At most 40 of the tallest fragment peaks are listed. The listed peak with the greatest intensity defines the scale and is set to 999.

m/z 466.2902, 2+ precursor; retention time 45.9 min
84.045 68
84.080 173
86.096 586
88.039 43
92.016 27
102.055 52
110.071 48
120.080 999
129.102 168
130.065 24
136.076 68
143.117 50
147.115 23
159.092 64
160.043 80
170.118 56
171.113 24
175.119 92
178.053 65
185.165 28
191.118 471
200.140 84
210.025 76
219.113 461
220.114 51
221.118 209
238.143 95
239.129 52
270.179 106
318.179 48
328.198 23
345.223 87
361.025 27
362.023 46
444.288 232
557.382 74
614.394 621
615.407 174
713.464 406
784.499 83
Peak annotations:
mz,ion
86.096,Imm-L/I
120.080,Imm-F
143.117,int. AV-CO
171.113,int. AV
175.119,y(1)
191.118,a(2)
219.113,b(2)
270.179,int. VGI
318.179,b(3)
328.198,y(3)-NH3
345.223,y(3)
444.288,y(4)
557.382,y(5)
614.394,y(6)
713.464,y(7)
784.499,y(8)
Proposed peptide: FAVGIVIGR
P(correct): 99%
Other candidates: none
Molecular formula: C44H74N12O10
Mass error: +0.8 ppm
Share of listed intensity explained: 71%
Bond coverage: 7 of 8
Protein: Far upstream element-binding protein 1 (Fubp1, Q91WJ8)
Position in protein: 281-289

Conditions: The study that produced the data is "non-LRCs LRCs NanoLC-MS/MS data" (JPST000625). Sample: Mus musculus. Experimental condition: material: neural progenitor cells (CD133+CD24–), lateral ganglionic eminence; genotype: Tet-on H2B-GFP transgenic; treatment: doxycycline pulse at E9.5; time: embryonic day 17.5. Cleaved with trypsin. Instrument used: Q Exactive.